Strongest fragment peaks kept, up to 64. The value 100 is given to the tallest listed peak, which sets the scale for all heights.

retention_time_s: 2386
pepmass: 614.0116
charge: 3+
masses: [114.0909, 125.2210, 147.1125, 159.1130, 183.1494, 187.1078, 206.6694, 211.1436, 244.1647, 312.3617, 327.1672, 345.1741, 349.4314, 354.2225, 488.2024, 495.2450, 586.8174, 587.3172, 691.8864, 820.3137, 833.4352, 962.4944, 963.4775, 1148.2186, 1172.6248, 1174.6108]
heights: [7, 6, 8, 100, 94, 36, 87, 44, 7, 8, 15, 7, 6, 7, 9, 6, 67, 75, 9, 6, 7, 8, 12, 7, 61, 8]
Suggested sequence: SVTGIPIPIEINRESSK
Confidence: 0.90
Elemental formula: C80H138N22O27; Precursor mass error: +1.5 ppm; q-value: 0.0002; Organism: Pyrococcus furiosus; Neutral mass: 1839.013 Da; Residues whose order the peaks leave open: S1-V2, T3-G4, P6-I7, P8-I9, E10-S16
Labelled peaks:
y1 147.1125
a2 159.1130
internal IP-CO 183.1494
b2 187.1078
internal IP 211.1436
b4-H2O 327.1672
b4 345.1741
y10^2 586.8174
y10^2 13C 587.3172
y12^2 691.8864
y8 962.4944
y10 1172.6248

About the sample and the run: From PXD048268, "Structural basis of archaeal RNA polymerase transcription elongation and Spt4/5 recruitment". Organism of origin: Pyrococcus furiosus. Recorded for this sample: strain: HisOnly; material: His-tag affinity eluate from cell lysate; genotype: plasmid expressing 6xHis-tag only; treatment: pulldown bait: His-tag only (control); time: 12 hours growth; medium: half-strength SME with yeast extract, peptone, pyruvate; setting: 95 °C, anaerobic. Cleaved with trypsin. Data were collected on Q Exactive HF.